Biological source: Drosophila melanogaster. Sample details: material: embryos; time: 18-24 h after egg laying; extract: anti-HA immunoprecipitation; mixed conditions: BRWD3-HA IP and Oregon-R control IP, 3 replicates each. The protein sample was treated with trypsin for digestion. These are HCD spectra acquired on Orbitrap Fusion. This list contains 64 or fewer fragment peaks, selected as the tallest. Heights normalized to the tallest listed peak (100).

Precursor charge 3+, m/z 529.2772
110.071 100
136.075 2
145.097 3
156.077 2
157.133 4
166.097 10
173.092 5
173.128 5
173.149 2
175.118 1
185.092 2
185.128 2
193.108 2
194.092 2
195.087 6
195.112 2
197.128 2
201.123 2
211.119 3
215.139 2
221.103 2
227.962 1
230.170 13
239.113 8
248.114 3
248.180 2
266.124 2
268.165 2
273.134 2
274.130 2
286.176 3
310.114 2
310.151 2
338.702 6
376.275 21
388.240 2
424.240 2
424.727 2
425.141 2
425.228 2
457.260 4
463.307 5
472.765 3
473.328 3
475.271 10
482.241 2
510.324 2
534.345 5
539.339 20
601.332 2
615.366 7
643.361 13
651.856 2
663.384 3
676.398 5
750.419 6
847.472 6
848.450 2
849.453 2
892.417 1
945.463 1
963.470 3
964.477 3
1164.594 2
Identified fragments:
110.071	imm. H
136.075	imm. Y
145.097	internal-TA-CO
157.133	internal-AI-CO
173.092	internal-TA
173.128	internal-TV-CO
185.128	internal-AI
197.128	internal-IT-H2O
201.123	internal-TV
211.119	a2
215.139	internal-IT
221.103	b2-H2O
230.170	intact tag
239.113	b2
268.165	internal-TAI-H2O
286.176	internal-TAI
310.114	internal-GDH
310.151	b3
338.702	y3 2+
376.275	y1
424.727	y5 2+
425.141	internal-DGDH
482.241	y6 2+
539.339	y2
676.398	y3
848.450	y5
849.453	y5 isotope
892.417	b9-H2O
945.463	y6-H2O
963.470	y6
964.477	y6 isotope
Peptide: HTAITVDGDHYK[TMT6plex] (high)
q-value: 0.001
Protein match: Protein Obscurin (Obsc, A8DYP0)
Species: Drosophila melanogaster
Precursor neutral mass: 1584.810 Da